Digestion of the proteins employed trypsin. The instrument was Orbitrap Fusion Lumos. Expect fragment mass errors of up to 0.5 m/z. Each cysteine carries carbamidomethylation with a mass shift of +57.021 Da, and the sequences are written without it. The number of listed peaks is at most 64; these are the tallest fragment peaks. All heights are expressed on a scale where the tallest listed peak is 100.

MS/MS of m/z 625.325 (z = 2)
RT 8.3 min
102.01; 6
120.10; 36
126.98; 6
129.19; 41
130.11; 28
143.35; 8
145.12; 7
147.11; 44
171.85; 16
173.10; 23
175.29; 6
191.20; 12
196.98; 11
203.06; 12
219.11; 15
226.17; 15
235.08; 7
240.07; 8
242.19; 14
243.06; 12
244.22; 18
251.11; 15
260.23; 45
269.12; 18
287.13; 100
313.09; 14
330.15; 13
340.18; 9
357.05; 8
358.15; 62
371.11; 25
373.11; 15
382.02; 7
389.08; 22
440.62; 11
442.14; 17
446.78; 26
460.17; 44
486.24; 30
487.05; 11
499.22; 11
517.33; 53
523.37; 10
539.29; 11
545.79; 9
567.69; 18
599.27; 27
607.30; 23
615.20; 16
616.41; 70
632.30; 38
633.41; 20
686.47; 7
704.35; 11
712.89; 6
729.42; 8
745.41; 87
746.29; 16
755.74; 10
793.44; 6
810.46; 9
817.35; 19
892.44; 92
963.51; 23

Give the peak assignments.
y1 (147.11); y2 (260.23); y4 (517.33); y5 (632.30); y6 (745.41); y7 (892.44); y7^2 (446.78); y8 (963.51); y9^2 (539.29); b2 (173.10); b3 (287.13); b4 (358.15); y1-H2O (129.19); y2-H2O (242.19); b3-H2O (269.12); b4-H2O (340.18); a2 (145.12); a4 (330.15); prec-H2O^2 (616.41); immonium F (120.10); y5+i (633.41); y6+i (746.29)

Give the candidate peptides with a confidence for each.
DGNAFLDKELK (prob. 99%)

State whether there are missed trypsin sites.
The missed-cleavage count is 1, with no cut after K8.

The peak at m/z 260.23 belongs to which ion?
You are looking at y2 at m/z 260.23, which corresponds to the last 2 residues (LK), charge 1+.

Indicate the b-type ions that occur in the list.
b2, b3 and b4.